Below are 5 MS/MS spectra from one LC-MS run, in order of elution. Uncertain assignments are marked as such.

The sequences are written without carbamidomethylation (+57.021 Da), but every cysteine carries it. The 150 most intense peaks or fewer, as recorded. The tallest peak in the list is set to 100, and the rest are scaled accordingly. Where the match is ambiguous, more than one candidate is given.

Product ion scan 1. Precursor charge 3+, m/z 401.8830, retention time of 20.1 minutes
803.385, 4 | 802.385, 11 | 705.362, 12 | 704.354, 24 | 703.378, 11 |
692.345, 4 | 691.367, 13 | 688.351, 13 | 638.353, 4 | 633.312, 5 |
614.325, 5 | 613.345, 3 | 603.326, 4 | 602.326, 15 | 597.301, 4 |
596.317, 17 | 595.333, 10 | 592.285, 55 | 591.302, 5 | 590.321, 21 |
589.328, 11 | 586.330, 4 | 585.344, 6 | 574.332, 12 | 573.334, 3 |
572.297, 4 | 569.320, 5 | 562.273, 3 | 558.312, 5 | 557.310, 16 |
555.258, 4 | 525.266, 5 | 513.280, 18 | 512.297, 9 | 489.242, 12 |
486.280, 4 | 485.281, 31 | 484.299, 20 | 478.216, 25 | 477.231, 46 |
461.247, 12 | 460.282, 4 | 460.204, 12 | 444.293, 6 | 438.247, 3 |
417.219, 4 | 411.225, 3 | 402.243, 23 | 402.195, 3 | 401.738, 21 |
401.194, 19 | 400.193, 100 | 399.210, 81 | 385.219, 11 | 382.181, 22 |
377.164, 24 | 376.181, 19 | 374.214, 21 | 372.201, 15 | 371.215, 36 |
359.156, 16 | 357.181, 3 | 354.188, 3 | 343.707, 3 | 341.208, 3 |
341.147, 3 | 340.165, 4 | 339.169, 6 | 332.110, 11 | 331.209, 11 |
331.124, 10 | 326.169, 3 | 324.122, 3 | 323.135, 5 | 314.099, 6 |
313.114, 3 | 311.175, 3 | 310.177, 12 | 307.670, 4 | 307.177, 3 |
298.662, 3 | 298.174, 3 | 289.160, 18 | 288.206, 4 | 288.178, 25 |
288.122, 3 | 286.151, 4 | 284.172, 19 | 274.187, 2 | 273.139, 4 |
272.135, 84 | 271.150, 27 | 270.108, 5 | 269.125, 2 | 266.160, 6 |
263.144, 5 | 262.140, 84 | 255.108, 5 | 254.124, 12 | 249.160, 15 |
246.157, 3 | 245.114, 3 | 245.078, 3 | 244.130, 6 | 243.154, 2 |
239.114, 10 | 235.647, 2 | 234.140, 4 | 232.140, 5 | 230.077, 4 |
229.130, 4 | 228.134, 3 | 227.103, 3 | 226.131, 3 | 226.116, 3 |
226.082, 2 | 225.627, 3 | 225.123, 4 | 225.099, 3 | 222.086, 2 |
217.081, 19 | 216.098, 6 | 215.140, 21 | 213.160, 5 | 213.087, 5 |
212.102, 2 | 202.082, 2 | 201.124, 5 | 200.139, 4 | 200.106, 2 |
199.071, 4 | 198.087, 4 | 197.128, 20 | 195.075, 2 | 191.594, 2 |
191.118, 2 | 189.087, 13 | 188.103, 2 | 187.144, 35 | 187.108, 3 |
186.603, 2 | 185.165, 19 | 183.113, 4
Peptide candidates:
1. RN(+0.98)QITITNDK, probability 60%
2. R(+0.98)NQITITNDK, probability 25%
3. RNQ(+0.98)ITITNDK, probability 10%
Annotation (best match): 262.140 is y2 | 376.181 is y3 | 477.231 is y4 | 590.321 is y5 | 691.367 is y6 | 272.135 is b2 | 400.193 is b3 | 513.280 is b4 | 614.325 is b5 | 307.670 is b5^2 | 244.130 is y2-H2O | 245.114 is y2-NH3 | 359.156 is y3-NH3 | 460.204 is y4-NH3 | 572.297 is y5-H2O | 254.124 is b2-H2O | 255.108 is b2-NH3 | 382.181 is b3-H2O | 191.594 is b3-H2O^2 | 596.317 is b5-H2O | 597.301 is b5-NH3 | 298.662 is b5-H2O^2 | 372.201 is a3 | 485.281 is a4 | 586.330 is a5 | 313.114 is internal TND-H2O | 331.124 is internal TND | 263.144 is y2+i | 273.139 is b2+i | 401.194 is b3+i | 402.195 is b3+2i

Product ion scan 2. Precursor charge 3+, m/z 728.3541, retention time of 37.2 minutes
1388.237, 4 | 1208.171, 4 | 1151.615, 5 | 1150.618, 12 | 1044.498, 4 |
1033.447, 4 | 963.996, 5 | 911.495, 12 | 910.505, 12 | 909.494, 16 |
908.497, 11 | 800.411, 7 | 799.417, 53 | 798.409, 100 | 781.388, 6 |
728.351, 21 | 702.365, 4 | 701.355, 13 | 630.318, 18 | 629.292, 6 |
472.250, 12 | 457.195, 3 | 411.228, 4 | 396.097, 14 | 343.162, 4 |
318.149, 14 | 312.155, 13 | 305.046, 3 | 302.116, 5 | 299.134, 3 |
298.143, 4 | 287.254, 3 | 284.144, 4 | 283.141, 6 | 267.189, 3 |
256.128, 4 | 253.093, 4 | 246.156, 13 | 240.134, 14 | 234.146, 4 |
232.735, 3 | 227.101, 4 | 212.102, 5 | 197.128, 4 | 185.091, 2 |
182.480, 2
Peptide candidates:
1. AASASPSSAACAPAALPASAPEAR at M+1, probability 90%
Modifications: only the fixed ones
Calculated monoisotopic mass: 2181.0484 Da
Share of listed intensity explained: 61%
Cleavages seen: 7 of 23
Annotation: 246.156 is y2 | 472.250 is y4 | 630.318 is y6 | 701.355 is y7 | 798.409 is y8 | 911.495 is y9 | 1150.618 is y12 | 781.388 is y8-NH3 | 212.102 is b3-H2O | 283.141 is b4-H2O | 185.091 is internal SP | 227.101 is internal PE | 240.134 is internal APA | 256.128 is internal ASP | 343.162 is internal SASP | 702.365 is y7+i | 799.417 is y8+i | 1151.615 is y12+i

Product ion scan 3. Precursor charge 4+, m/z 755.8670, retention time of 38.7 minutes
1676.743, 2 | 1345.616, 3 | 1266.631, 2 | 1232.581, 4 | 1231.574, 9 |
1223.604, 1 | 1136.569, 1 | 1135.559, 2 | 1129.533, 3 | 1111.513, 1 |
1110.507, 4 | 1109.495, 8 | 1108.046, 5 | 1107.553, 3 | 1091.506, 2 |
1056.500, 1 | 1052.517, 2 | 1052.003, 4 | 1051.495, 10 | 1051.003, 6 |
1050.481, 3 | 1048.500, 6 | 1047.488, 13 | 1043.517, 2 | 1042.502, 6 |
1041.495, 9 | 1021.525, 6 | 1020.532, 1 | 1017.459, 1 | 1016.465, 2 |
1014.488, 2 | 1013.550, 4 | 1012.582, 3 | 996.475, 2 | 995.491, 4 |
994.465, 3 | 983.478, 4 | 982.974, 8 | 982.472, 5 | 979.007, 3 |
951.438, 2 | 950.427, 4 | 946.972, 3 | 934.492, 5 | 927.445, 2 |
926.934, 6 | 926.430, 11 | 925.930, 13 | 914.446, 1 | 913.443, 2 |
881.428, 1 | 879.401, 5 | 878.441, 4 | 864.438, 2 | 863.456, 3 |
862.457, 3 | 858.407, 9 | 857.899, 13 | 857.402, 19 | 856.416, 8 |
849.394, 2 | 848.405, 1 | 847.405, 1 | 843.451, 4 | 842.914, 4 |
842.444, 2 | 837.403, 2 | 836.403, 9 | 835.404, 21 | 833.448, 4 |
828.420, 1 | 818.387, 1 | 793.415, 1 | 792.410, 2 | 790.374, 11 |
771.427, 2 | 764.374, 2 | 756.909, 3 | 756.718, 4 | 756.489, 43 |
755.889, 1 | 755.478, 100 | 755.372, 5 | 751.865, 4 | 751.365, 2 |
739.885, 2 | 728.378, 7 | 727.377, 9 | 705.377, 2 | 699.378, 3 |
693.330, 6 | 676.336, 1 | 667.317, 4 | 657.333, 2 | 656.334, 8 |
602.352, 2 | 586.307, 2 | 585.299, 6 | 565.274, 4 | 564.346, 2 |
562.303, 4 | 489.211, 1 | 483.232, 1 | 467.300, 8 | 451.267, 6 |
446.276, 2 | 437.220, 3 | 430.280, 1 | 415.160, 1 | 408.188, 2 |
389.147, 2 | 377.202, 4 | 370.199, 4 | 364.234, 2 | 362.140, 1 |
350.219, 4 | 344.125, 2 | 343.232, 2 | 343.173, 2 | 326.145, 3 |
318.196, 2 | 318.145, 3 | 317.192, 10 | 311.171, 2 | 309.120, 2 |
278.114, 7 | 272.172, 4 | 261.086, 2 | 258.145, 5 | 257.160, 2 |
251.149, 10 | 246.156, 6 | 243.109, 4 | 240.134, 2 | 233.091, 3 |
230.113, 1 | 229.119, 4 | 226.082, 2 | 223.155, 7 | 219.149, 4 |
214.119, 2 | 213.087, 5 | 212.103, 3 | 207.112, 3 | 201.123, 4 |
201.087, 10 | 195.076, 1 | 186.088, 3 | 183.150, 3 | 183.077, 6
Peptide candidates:
1. EAYNQTVLHIHPDRNPSPDAAQQFDR at M+1, probability 95%
Modifications: none
Calculated monoisotopic mass: 3018.4332 Da
Share of listed intensity explained: 32%
Cleavages seen: 16 of 25
Annotation: 437.220 is y3 | 565.274 is y4 | 693.330 is y5 | 764.374 is y6 | 835.404 is y7 | 950.427 is y8 | 1047.488 is y9 | 1231.574 is y11 | 1345.616 is y12 | 751.365 is y13^2 | 857.402 is y15^2 | 925.930 is y16^2 | 982.472 is y17^2 | 1051.003 is y18^2 | 1107.553 is y19^2 | 201.087 is b2 | 585.299 is b10^2 | 818.387 is y7-NH3 | 183.077 is b2-H2O | 350.219 is internal VLH | 364.234 is internal LHI | 451.267 is internal TVLH | 483.232 is internal PDRN | 667.317 is internal PDRNPS | 751.865 is y13^2+i | 836.403 is y7+i | 837.403 is y7+2i | 857.899 is y15^2+i | 858.407 is y15^2+2i | 926.430 is y16^2+i | 926.934 is y16^2+2i | 951.438 is y8+i | 982.974 is y17^2+i | 983.478 is y17^2+2i | 1048.500 is y9+i | 1108.046 is y19^2+i | 1232.581 is y11+i

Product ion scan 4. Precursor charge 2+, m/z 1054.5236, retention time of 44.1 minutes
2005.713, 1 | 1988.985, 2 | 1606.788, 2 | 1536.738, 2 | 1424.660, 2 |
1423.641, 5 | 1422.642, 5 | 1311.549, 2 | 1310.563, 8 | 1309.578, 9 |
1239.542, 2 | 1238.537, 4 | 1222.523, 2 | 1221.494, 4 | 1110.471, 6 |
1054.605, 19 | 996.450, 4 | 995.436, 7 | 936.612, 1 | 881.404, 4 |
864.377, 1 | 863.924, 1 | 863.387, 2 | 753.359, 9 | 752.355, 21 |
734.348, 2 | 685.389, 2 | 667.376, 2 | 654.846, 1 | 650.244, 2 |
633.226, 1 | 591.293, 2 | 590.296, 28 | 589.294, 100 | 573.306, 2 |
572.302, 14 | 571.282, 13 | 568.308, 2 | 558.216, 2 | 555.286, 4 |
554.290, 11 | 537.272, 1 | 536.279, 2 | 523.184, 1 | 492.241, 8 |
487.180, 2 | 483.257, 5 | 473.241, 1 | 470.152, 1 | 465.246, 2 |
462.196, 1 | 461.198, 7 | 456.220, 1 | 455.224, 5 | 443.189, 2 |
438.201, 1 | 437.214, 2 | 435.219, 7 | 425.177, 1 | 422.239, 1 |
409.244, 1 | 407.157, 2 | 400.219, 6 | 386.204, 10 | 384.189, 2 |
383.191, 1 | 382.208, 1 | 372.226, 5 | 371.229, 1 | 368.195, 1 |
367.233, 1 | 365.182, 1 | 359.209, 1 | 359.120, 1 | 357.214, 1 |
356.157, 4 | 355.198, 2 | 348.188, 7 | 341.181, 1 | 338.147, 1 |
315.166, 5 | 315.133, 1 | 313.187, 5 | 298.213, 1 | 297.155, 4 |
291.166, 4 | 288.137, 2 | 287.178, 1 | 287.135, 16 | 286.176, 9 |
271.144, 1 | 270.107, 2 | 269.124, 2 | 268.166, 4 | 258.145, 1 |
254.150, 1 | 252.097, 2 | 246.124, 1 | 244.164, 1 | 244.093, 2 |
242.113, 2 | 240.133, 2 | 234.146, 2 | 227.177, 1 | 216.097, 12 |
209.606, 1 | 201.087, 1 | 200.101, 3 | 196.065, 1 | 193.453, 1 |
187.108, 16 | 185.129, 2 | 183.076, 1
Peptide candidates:
1. SVVSQAIIAQDNEYPGSGGSK at M+1, probability 99%
Modifications: none
Calculated monoisotopic mass: 2106.0229 Da
Share of listed intensity explained: 78%
Cleavages seen: 17 of 20
Annotation: 234.146 is y2 | 291.166 is y3 | 348.188 is y4 | 435.219 is y5 | 492.241 is y6 | 589.294 is y7 | 752.355 is y8 | 881.404 is y9 | 995.436 is y10 | 1110.471 is y11 | 1238.537 is y12 | 1309.578 is y13 | 1422.642 is y14 | 1606.788 is y16 | 187.108 is b2 | 286.176 is b3 | 572.302 is b6 | 685.389 is b7 | 571.282 is y7-H2O | 734.348 is y8-H2O | 863.387 is y9-H2O | 864.377 is y9-NH3 | 1221.494 is y12-NH3 | 268.166 is b3-H2O | 355.198 is b4-H2O | 483.257 is b5-H2O | 554.290 is b6-H2O | 555.286 is b6-NH3 | 667.376 is b7-H2O | 185.129 is internal AI | 200.101 is internal QA | 216.097 is internal SQ | 227.177 is internal II | 242.113 is internal PGS | 244.093 is internal QD | 269.124 is internal SQA-H2O | 287.135 is internal SQA | 297.155 is internal VSQ-H2O | 298.213 is internal AII | 313.187 is internal QAI | 315.133 is internal AQD | 315.166 is internal VSQ | 356.157 is internal PGSGG | 359.120 is internal DNE | 386.204 is internal VSQA | 400.219 is internal SQAI | 407.157 is internal NEY | 443.189 is internal PGSGGS | 487.180 is internal QDNE | 287.178 is b3+i | 288.137 is internal SQA+i | 573.306 is b6+i | 590.296 is y7+i | 753.359 is y8+i | 1239.542 is y12+i | 1423.641 is y14+i

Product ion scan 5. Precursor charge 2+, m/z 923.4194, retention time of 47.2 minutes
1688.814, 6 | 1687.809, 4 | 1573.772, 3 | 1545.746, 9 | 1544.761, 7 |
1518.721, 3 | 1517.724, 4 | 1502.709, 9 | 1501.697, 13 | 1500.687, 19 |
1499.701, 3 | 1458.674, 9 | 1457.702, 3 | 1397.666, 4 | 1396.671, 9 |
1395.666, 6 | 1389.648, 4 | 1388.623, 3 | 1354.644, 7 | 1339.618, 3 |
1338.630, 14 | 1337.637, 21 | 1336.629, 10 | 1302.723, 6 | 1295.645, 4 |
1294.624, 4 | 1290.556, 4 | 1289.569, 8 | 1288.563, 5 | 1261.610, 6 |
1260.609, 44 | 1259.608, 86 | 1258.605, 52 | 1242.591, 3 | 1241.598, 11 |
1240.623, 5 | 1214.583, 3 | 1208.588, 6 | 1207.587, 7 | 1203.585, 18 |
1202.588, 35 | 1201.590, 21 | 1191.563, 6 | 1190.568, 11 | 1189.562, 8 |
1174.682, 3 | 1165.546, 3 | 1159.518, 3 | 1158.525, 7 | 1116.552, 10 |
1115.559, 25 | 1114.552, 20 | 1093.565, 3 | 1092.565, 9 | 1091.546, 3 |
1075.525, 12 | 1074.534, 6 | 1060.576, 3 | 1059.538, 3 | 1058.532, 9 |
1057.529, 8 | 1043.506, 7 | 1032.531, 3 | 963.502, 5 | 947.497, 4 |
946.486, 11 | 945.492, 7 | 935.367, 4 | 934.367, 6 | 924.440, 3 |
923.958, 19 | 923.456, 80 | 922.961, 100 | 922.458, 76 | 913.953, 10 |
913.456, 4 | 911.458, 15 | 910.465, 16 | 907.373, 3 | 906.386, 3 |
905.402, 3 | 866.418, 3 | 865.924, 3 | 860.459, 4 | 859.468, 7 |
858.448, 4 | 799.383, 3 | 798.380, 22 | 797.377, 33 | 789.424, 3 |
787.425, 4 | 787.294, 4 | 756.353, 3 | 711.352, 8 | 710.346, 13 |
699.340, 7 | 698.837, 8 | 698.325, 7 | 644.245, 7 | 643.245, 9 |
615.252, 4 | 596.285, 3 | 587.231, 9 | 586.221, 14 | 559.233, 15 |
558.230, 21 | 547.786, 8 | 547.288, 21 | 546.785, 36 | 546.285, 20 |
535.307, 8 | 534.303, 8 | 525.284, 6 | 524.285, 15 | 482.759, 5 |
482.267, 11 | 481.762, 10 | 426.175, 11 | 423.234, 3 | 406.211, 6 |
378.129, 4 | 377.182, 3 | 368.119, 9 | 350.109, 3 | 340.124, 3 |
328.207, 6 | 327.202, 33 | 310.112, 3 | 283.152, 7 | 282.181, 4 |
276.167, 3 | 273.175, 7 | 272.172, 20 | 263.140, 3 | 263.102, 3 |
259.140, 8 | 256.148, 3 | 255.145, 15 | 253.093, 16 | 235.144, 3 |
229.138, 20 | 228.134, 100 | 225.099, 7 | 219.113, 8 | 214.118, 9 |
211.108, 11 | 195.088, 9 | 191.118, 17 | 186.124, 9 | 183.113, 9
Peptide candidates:
1. AFDDHGSGFISGETFTR at M+2, probability 99%
Modifications: none
Calculated monoisotopic mass: 1842.8173 Da
Share of listed intensity explained: 35%
Cleavages seen: 12 of 16
Annotation: 276.167 is y2 | 423.234 is y3 | 524.285 is y4 | 710.346 is y6 | 797.377 is y7 | 910.465 is y8 | 1057.529 is y9 | 1114.552 is y10 | 1201.590 is y11 | 1258.605 is y12 | 1395.666 is y13 | 698.325 is y13^2 | 219.113 is b2 | 586.221 is b5 | 643.245 is b6 | 787.294 is b8 | 934.367 is b9 | 259.140 is y2-NH3 | 406.211 is y3-NH3 | 191.118 is a2 | 558.230 is a5 | 615.252 is a6 | 310.112 is internal DHG | 368.119 is internal DDH | 378.129 is internal FDD | 525.284 is y4+i | 559.233 is a5+i | 644.245 is b6+i | 711.352 is y6+i | 798.380 is y7+i | 799.383 is y7+2i | 935.367 is b9+i | 1058.532 is y9+i | 1059.538 is y9+2i | 1115.559 is y10+i | 1116.552 is y10+2i | 1202.588 is y11+i | 1203.585 is y11+2i | 1259.608 is y12+i | 1260.609 is y12+2i | 1261.610 is y12+3i | 1396.671 is y13+i | 1397.666 is y13+2i

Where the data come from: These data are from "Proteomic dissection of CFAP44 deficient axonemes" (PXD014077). Organism of origin: Leishmania mexicana MHOM/GT/2001/U1103. Peptides were generated by digestion with trypsin. MS instrument: Q Exactive | fragmentation: HCD.